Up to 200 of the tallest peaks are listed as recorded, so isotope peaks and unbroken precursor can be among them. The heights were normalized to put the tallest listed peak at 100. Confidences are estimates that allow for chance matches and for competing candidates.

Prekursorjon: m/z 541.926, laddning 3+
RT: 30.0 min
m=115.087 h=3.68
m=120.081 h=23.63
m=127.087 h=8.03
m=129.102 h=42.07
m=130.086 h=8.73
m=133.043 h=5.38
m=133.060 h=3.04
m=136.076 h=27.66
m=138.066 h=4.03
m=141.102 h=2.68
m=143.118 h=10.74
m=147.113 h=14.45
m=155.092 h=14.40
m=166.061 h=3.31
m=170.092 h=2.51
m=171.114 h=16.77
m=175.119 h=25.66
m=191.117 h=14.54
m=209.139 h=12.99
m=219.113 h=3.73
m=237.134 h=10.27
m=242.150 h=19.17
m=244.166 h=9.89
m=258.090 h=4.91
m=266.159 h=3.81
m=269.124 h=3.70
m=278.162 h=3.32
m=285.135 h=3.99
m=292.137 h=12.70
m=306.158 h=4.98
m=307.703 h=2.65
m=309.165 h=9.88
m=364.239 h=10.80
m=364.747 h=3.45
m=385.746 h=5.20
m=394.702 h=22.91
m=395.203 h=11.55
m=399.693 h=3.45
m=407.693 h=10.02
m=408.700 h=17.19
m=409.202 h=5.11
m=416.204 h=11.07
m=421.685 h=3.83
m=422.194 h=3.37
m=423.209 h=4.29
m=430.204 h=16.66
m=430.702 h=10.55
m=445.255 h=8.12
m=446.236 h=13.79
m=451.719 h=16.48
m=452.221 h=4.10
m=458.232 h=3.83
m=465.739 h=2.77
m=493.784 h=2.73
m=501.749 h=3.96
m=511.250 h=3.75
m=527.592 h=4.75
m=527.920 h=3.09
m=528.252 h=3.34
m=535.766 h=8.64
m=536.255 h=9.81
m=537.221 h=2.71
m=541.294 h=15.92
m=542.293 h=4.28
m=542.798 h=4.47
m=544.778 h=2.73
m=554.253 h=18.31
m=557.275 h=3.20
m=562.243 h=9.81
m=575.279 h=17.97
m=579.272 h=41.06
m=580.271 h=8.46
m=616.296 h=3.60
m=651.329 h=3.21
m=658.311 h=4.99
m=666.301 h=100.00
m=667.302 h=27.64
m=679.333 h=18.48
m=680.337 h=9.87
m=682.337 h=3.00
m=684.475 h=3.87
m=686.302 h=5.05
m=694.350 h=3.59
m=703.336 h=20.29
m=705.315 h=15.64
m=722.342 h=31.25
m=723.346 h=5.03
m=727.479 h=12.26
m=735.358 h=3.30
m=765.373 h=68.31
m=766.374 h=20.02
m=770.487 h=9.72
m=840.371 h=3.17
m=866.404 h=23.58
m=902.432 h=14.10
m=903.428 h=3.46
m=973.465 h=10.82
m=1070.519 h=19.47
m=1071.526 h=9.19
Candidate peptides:
* HK[Carbamyl]NMPAHVSPC[Carbamidomethyl]FR, probability 0.90
Modifications: carbamylation on K2 and carbamidomethylation on C11; Intensity explained: 53%; From protein: Small ribosomal subunit protein uS17 (DPMN_011404, A0A9D4S2G2); Species: Dreissena polymorpha
Fragment assignments:
imm F 120.081
imm C(cam) 133.043
y(1) 175.119
int HV-CO 209.139
int HV 237.134
int PC[Carbamidomethyl] 258.090
b(2)-NH3 292.137
int PAH 306.158
b(2) 309.165
int AHVS 395.203
b(7)-NH3²⁺ 421.685
b(3) 423.209
b(7)²⁺ 430.204
b(7)²⁺ isotope 430.702
y(7)²⁺ 451.719
y(7)²⁺ isotope 452.221
y(9)²⁺ 535.766
prec-NH3³⁺ 536.255
b(4)-NH3 537.221
b(4) 554.253
y(4)-NH3 562.243
y(4) 579.272
y(4) isotope 580.271
y(11)²⁺ 658.311
y(5) 666.301
y(5) isotope 667.302
a(6) 694.350
b(6)-NH3 705.315
b(6) 722.342
b(6) isotope 723.346
y(6) 765.373
y(6) isotope 766.374
y(7) 902.432
y(7) isotope 903.428
y(8) 973.465
y(9) 1070.519
y(9) isotope 1071.526

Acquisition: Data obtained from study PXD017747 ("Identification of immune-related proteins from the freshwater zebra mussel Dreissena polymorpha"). The sample is from Dreissena polymorpha. The study looks for immune proteins of the zebra mussel Dreissena polymorpha by exposing pooled hemolymph ex vivo for 4 h to the protozoan Cryptosporidium parvum or to RNA poly I:C (a virus mimic), against unexposed controls. Hemocytes and plasma were analysed separately by label-free shotgun proteomics, with five replicates per condition and compartment. Digestion protease: trypsin. Note that the instrument was Q Exactive HF.